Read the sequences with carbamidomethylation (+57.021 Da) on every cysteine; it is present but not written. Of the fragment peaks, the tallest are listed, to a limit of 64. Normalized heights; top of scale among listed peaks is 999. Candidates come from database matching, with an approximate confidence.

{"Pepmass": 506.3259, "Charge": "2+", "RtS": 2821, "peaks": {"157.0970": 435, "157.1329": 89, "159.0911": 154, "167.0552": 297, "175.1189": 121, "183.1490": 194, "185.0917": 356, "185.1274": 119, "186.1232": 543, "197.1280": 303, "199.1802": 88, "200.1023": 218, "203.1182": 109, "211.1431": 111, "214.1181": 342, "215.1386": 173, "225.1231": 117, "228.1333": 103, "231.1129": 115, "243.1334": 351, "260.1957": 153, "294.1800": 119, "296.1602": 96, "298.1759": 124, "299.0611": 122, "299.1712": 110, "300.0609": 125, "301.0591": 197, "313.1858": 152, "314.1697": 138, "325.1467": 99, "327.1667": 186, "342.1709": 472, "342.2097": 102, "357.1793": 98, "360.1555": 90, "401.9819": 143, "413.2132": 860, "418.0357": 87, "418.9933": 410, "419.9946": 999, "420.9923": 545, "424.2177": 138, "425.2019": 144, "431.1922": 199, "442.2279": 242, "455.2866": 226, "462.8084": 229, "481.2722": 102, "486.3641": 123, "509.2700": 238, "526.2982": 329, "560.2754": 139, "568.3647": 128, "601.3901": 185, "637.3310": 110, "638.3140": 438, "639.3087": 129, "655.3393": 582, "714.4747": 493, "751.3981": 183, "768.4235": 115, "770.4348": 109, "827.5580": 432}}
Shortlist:
1. SPLLDLLIK, 0.80
2. SPLIDLLIK, 0.20
Assigned peaks for the leading candidate:
y(2): 260.1957
y(4): 486.3641
y(5): 601.3901
y(6): 714.4747
y(7): 827.5580
y(8)²⁺: 462.8084
b(2): 185.0917
b(3): 298.1759
a(2): 157.0970

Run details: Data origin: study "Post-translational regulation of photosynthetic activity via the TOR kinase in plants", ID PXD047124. Organism(s): Nicotiana benthamiana. Conditions of this sample: material: leaf; treatment: biotin labelling; time: 2 h; extract: streptavidin enrichment of biotinylated proteins. Digestion: trypsin. Data were collected with HCD fragmentation on Q Exactive.